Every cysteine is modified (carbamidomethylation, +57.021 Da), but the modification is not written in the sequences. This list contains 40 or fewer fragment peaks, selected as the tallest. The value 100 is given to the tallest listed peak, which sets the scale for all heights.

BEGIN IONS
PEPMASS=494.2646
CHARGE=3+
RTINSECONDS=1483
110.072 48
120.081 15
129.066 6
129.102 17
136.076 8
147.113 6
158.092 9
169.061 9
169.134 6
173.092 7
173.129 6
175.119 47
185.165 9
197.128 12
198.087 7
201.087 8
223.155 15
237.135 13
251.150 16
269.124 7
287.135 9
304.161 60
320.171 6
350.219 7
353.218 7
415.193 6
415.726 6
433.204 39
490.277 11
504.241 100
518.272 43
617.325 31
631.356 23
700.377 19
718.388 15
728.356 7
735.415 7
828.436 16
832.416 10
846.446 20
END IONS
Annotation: H immonium = 110.072, y1-NH3 = 158.092, b2-H2O = 169.061, int. AE-CO = 173.092, y1 = 175.119, int. AE = 201.087, int. HI-CO = 223.155, int. VH = 237.135, int. HI = 251.150, y2-NH3 = 287.135, y2 = 304.161, int. LVH = 350.219, y3-H2O = 415.193, y3 = 433.204, y4 = 504.241, b5-H2O = 518.272, y5 = 617.325, b6-H2O = 631.356, b7-H2O = 718.388, y6-NH3 = 728.356, y7 = 832.416, b8-H2O = 846.446
Peptide call: EGLVHISQIAEER - confident, 99%
Modified residues: none | Chemical formula: C63H105N19O22 | Mass error: +2.6 ppm | Share of listed intensity explained: 76% | Cleavages seen: 6 of 12 | Species: Aliivibrio salmonicida | Precursor neutral mass: 1479.772 Da

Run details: The sample comes from Aliivibrio salmonicida LFI1238. Experimental condition: strain: LFI1238; medium: minimal medium with 1% beta-chitin as sole carbon source; time: mid-exponential phase. Enzymatic digestion was performed using trypsin. The mass spectrometer used was Q Exactive, with HCD as the fragmentation method.